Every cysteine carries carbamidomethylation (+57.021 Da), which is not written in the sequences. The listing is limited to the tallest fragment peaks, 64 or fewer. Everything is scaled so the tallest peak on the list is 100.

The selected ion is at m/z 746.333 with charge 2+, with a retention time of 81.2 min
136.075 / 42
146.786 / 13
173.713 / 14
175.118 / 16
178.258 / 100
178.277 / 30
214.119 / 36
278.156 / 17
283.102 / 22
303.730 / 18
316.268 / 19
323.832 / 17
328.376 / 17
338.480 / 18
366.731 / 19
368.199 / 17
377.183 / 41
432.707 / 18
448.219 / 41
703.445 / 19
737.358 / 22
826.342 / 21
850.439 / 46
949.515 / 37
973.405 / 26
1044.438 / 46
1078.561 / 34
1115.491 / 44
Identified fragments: y9 at 1044.438 | y10 at 1115.491 | immonium Y at 136.075 | b4 at 448.219 | b3 at 377.183 | b2 at 214.119 | y8 at 973.405 | y7 at 826.342 | y2 at 278.156
Candidates, best first:
1. (carb)-GLYAAFDCTATMK | 90%
Modified residues: carbamylation on the N-terminus | Molecular formula: C64H98N16O21S2 | Intensity explained: 39% | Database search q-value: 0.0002 | Measured neutral mass: 1490.651 Da | Stretches of unproven order: G1-L2, D7-T11, M12-K13

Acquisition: Sample: Mus musculus. The sample: material: kidney; time: adult; extract: 80S ribosome (monosome) proteins. The protein sample was treated with trypsin for digestion. The instrument was Orbitrap Fusion Lumos, and the fragmentation method was HCD.